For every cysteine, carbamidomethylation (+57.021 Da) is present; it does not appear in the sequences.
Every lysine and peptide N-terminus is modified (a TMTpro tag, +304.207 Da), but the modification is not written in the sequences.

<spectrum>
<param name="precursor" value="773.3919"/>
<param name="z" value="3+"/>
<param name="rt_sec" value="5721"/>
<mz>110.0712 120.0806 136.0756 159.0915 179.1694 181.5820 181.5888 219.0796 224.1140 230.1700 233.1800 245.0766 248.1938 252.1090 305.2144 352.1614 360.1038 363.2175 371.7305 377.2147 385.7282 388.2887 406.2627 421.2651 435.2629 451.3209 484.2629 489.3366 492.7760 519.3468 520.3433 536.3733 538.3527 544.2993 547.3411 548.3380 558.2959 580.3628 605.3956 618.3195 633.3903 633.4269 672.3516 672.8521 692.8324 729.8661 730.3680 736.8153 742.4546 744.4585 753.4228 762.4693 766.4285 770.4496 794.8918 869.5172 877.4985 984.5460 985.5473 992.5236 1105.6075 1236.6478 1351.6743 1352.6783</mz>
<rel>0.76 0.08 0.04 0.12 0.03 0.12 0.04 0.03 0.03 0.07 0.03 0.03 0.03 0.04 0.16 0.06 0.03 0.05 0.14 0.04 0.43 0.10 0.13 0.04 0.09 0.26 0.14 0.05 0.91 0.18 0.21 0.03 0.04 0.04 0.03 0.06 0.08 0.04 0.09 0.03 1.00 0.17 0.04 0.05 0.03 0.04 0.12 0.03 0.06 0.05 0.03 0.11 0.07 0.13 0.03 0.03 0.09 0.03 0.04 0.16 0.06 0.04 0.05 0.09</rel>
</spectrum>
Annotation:
451.3209  y1 +K
618.3195  y2 +S[Phospho]
406.2627  b1 +T
519.3468  b2 +L
633.3903  b3 +N
770.4496  b4 +H
385.7282  b4++
869.5172  b5 +V
435.2629  b5++
984.5460  b6 +D
492.7760  b6++
558.2959  b7++ +M
672.3516  b9++ +LD
729.8661  b10++ +D
520.3433  y2-H3PO4
633.4269  y3-H3PO4
762.4693  y4-H3PO4
877.4985  y5-H3PO4
992.5236  y6-H3PO4
1105.6075  y7-H3PO4
1236.6478  y8-H3PO4
1351.6743  y9-H3PO4
753.4228  b4-NH3
377.2147  b4-NH3++
484.2629  b6-NH3++
605.3956  a3
742.4546  a4
224.1140  NH-CO internal
245.0766  DE internal
252.1090  NH internal
352.1614  HVD internal
360.1038  DDE internal
110.0712  imm H
305.2144  whole tag
672.8521  b9++ isotope
985.5473  b6 isotope
Putative peptide: TLNHVDMLDDELS[Phospho]K
Probability correct: 99%
Mods: phosphorylation on S13 | Molecular formula: C84[13C]14H163N20[15N]4O35PS | Calculated mass: 2317.1522 Da | Share of listed intensity explained: 78% | Backbone bonds with an ion: 11 of 13 | Protein's organism: Plasmodium falciparum | Order taken from the database: L8-D9, E11-L12

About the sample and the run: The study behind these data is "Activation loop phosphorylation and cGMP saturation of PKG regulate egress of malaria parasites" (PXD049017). The sample material stems from Plasmodium falciparum 3D7. Enzyme: trypsin. Spectra were recorded on Orbitrap Eclipse using HCD fragmentation.